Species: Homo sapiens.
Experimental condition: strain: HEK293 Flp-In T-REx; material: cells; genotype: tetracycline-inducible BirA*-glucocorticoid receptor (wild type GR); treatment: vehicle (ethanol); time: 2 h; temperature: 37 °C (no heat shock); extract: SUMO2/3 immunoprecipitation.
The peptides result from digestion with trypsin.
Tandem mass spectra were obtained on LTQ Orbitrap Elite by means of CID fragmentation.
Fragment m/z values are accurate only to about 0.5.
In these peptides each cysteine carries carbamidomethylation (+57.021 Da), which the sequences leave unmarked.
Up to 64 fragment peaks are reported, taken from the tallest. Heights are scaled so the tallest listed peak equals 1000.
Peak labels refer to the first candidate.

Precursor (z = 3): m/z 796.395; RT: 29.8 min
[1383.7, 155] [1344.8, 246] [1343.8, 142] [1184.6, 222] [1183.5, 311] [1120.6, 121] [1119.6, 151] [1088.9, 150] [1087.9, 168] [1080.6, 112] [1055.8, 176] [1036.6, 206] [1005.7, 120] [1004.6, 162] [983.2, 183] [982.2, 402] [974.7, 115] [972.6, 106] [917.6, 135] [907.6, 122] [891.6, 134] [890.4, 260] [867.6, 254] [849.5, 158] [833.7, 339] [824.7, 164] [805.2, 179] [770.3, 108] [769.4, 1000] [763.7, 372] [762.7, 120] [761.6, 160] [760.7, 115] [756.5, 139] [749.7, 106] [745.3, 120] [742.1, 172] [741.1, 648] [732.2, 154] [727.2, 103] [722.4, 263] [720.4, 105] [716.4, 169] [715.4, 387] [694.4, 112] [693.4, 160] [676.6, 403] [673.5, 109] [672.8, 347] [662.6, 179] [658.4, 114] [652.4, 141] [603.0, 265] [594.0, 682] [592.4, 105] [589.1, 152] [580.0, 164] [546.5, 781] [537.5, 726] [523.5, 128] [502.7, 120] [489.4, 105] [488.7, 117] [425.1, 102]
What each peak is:
  425.1 y3
  546.5 b10^2+
  592.4 y10^2+
  594.0 b11-18^2+
  603.0 b11^2+
  652.4 b6
  676.6 b12^2+
  693.4 y18^3+
  722.4 y6
  741.1 b13^2+
  805.2 b14^2+
  824.7 b15-18^2+
  833.7 b15^2+
  849.5 b8-18
  867.6 b8
  890.4 y8-17
  891.6 y8-17 M+1
  907.6 y8
  917.6 b17^2+
  974.7 y17^2+
  982.2 b18^2+
  1004.6 b9
  1005.7 b9 M+1
  1036.6 y9
  1055.8 b19^2+
  1087.9 y19^2+
  1183.5 y10
  1184.6 y10 M+1
  1383.7 y12
Best match: GRPEVIQSHSIFEQGPAEM[+15.9949]MK
Reliability: 50%
Competing matches: GRPEVIQSHSIFEQGPAEMM[+15.9949]K (confidence 40%)
Source protein: DNA-directed RNA polymerase III subunit RPC4 (POLR3D, P05423); Taxon: Homo sapiens